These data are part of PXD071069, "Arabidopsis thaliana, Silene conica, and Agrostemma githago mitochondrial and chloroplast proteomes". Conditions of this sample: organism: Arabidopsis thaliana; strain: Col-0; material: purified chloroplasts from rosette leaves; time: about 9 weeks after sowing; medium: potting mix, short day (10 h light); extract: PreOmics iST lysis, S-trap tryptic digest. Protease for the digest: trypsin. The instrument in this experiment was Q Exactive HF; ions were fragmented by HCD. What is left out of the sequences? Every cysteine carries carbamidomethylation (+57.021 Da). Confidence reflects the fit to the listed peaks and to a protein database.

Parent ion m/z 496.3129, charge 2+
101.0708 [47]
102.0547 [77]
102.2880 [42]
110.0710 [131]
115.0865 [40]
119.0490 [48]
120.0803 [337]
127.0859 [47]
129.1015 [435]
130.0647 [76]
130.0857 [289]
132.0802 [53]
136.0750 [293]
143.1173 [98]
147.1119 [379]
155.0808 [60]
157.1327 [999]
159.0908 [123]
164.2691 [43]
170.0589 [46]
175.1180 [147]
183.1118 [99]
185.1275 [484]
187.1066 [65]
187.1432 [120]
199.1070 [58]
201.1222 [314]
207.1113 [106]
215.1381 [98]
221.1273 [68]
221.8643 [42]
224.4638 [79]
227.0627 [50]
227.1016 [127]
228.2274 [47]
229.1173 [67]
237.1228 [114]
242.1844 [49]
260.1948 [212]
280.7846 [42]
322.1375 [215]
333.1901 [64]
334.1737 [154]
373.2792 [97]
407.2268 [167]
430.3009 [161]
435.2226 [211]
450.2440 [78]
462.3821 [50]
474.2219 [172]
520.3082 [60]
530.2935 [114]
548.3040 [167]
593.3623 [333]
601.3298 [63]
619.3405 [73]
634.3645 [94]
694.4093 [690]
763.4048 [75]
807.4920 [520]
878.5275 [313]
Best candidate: LAITYGLIK (confidence 0.50) or LALTYGLIK (confidence 0.50)
Fragment annotation (top candidate):
129.1015 → y(1)-H2O
130.0857 → y(1)-NH3
136.0750 → immonium Y
147.1119 → y(1)
157.1327 → a(2)
185.1275 → b(2)
187.1432 → int. IT-CO
215.1381 → int. IT
242.1844 → y(2)-H2O
260.1948 → y(2)
322.1375 → int. TYG
334.1737 → int. YGL
373.2792 → y(3)
430.3009 → y(4)
435.2226 → int. ITYG
593.3623 → y(5)
601.3298 → b(6)-H2O
619.3405 → b(6)
694.4093 → y(6)
807.4920 → y(7)
878.5275 → y(8)